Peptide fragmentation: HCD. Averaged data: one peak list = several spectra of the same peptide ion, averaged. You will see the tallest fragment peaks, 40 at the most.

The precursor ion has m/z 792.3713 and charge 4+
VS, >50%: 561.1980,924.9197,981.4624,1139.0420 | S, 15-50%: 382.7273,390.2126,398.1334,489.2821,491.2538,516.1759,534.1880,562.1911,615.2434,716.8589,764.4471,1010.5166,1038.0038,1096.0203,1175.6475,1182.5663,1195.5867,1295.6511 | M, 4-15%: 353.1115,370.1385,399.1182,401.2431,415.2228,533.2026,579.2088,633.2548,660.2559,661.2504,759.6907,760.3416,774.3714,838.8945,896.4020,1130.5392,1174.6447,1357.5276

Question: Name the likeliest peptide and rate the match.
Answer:
1) EGDNYVVLSDILGDEDHLGDMDFKVAGSR, probability 0.99

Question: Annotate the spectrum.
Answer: 924.9197 y17++, 981.4624 y18++, 561.1980 b5-H2O, 1139.0420 y21++, 1182.5663 y11, 1195.5867 y22++, 489.2821 y5, 390.2126 y4, 764.4471 y7, 398.1334 b4-H2O, 716.8589 y13++, 1038.0038 y19++, 1010.5166 y9, 1295.6511 y12, 382.7273 y7++, 579.2088 b5, 838.8945 y15++, 896.4020 y16++, 415.2228 VLSD internal, 661.2504 b6-NH3, 399.1182 b4-NH3, 759.6907 y21+++, 774.3714 y14++

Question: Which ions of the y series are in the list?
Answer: y4, y5, y7, y9, y11, y12, y13, y14, y15, y16, y17, y18, y19, y21 and y22.